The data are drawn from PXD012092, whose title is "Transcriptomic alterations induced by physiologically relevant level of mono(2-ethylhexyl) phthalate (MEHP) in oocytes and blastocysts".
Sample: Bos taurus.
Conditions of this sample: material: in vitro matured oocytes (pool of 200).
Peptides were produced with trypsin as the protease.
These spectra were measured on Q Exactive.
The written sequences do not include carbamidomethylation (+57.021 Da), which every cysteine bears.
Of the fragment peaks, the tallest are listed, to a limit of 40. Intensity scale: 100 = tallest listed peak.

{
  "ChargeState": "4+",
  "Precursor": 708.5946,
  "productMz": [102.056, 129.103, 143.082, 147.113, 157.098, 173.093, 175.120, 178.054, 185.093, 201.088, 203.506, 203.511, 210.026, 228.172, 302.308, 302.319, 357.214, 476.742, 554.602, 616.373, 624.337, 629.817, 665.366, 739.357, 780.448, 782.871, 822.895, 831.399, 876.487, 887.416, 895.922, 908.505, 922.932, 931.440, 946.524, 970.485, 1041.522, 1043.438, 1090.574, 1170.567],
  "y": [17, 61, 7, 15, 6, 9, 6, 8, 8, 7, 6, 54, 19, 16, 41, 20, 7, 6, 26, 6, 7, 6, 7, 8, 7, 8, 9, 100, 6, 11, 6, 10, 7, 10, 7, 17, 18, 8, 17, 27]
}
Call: VKEPSQETAAEPSEEEGSAASKEELAK
Probability correct: 90%
Modified residues: none
Molecular formula: C117H191N31O50
Theoretical neutral mass: 2830.3356 Da
Precursor mass error: +4.8 ppm
Measured neutral mass: 2830.349 Da
Order taken from the database: V1-K2, P4-A9, G17-S18, A19-A26
Labelled peaks: E immonium (102.056), y1-H2O (129.103), internal-AA (143.082), y1 (147.113), internal-PS-CO (157.098), internal-TA (173.093), internal-PS (185.093), internal-AE (201.088), b2 (228.172), b3 (357.214), b9-H2O++ (476.742), y16+++ (554.602), y14++ (739.357), y15++ (782.871), y16++ (831.399), y17++ (895.922), y18-NH3++ (922.932), y18++ (931.440), y9 (946.524), b9 (970.485), b10 (1041.522), y11 (1090.574), b11 (1170.567)